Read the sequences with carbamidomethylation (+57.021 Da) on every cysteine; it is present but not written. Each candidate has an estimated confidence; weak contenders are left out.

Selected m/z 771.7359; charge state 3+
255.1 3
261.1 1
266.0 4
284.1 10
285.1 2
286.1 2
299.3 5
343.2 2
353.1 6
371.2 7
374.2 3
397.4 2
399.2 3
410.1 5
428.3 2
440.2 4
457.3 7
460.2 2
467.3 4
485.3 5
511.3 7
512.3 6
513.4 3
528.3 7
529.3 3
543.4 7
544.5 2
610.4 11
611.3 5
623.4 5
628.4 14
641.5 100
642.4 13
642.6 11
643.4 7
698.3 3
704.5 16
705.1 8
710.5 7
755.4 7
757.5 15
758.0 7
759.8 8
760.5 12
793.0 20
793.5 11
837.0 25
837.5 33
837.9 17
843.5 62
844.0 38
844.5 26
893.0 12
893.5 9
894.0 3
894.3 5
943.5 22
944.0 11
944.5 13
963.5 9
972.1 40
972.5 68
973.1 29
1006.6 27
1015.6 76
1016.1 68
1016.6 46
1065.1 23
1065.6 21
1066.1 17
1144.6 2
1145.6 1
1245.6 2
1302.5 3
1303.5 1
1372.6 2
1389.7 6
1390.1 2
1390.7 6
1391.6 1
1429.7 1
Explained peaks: 641.5 y6, 1015.6 b11 or y20^2, 843.5 y16^2, 972.1 y19^2, 1006.6 y20-18^2, 837.0 b17^2, 1065.1 y21^2, 943.5 y18^2, 793.0 y15^2, 757.5 y14^2, 628.4 b7, 642.4 y6 13C, 893.0 y17^2, 610.4 b7-18, 284.1 b3, 371.2 b4, 511.3 b6-18, 611.3 b7-18 13C, 374.2 y3, 428.3 b5, 1144.6 b12, 1429.7 b15, 1145.6 b12 13C
Proposed sequence: SPVSGTVTATNEDVAKDPGLINK
Certainty: almost certain
Other candidates: -
Modified residues: none
Calculated mass: 2312.1860 Da
Precursor mass error: -0.0 ppm
Matched intensity: 45%
Cleavages seen: 12 of 22
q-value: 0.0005
Source protein: Glycine cleavage system H protein (gcvH, A0A1E7YWM3)
Protein positions: 65-87
Protein's organism: Acidithiobacillus caldus
Observed mass: 2312.186 Da

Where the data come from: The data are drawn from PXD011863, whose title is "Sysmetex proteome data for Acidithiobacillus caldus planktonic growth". Sample organism: Acidithiobacillus caldus. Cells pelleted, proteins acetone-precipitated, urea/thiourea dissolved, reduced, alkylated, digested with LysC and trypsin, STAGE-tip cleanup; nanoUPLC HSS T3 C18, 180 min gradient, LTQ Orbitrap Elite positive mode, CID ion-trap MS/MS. Peptides were generated by digestion with trypsin. Mass spectrometer: LTQ Orbitrap Elite. Fragment m/z values are accurate only to about 0.5.